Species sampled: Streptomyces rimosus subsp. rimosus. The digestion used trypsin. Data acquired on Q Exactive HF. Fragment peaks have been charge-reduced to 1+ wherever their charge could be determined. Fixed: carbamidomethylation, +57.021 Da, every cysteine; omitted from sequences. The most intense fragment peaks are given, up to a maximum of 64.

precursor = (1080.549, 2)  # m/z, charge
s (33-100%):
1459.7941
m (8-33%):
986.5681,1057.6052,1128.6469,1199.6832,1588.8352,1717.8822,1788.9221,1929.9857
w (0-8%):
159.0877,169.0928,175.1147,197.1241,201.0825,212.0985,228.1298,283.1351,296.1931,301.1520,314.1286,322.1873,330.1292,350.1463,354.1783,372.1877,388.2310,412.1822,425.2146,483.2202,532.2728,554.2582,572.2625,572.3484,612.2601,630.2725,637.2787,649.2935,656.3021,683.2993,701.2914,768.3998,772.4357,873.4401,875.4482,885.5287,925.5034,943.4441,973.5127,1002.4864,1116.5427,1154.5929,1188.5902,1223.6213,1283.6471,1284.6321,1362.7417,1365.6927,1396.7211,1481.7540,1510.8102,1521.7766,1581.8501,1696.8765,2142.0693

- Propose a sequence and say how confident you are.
  AAAGTAEEPYAAATLAEALAAAR [99%]

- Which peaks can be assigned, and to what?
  {"301.1520": "AAGT internal", "330.1292": "AEE internal", "354.1783": "b5-18", "372.1877": "b5", "388.2310": "y4", "425.2146": "b6-18", "554.2582": "b7-18", "572.2625": "b7", "572.3484": "y6", "683.2993": "b8-18", "772.4357": "y8", "885.5287": "y9", "986.5681": "y10", "1057.6052": "y11", "1128.6469": "y12", "1199.6832": "y13", "1362.7417": "y14", "1459.7941": "y15", "1588.8352": "y16", "1717.8822": "y17", "1788.9221": "y18", "1929.9857": "y20-17"}

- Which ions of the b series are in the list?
  b5 and b7.